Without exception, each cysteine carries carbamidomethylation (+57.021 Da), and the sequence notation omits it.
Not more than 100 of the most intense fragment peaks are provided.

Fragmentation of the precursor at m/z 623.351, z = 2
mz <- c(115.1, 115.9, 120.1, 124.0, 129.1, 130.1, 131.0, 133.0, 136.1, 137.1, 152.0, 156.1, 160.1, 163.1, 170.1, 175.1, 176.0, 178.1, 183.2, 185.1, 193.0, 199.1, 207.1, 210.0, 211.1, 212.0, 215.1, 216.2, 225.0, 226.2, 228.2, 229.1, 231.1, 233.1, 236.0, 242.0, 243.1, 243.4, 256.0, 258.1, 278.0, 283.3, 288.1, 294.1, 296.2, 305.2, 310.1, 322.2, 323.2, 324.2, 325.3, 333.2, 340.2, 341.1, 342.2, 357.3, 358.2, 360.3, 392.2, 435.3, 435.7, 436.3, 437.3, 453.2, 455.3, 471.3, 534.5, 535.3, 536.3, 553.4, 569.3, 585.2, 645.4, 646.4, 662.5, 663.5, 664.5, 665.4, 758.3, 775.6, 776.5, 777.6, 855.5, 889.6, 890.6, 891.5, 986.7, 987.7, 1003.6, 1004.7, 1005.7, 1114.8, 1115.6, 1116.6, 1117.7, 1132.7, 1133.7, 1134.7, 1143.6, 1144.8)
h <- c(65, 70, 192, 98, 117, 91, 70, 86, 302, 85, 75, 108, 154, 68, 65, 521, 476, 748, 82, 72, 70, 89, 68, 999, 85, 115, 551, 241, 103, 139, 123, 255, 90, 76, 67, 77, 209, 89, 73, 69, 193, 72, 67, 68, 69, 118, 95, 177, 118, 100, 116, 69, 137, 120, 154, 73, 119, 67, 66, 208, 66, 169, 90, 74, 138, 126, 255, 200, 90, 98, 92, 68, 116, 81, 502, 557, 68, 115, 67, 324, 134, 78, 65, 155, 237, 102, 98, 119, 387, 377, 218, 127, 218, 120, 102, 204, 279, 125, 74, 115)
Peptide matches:
1. IENNLQVLFR: 0.99
Monoisotopic mass: 1244.6877 Da
Share of listed intensity explained: 29%
Bonds covered: 9 of 9
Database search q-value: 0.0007
Residues whose order the peaks leave open: none
Matched peaks: 120.1 is Imm-F, 175.1 is y1, 215.1 is a2, 243.1 is b2, 305.2 is y2-NH3, 322.2 is y2, 340.2 is b3-NH3, 357.3 is b3, 435.3 is y3, 453.2 is b4-H2O, 471.3 is b4, 534.5 is y4, 662.5 is y5, 775.6 is y6, 776.5 is y6 isotope, 889.6 is y7, 1003.6 is y8, 1115.6 is y9-NH3, 1116.6 is y9-NH3 isotope, 1132.7 is y9

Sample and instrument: Enzyme: trypsin. Precursors were fragmented using HCD. Low-resolution MS/MS; allow 0.5 m/z on fragment masses.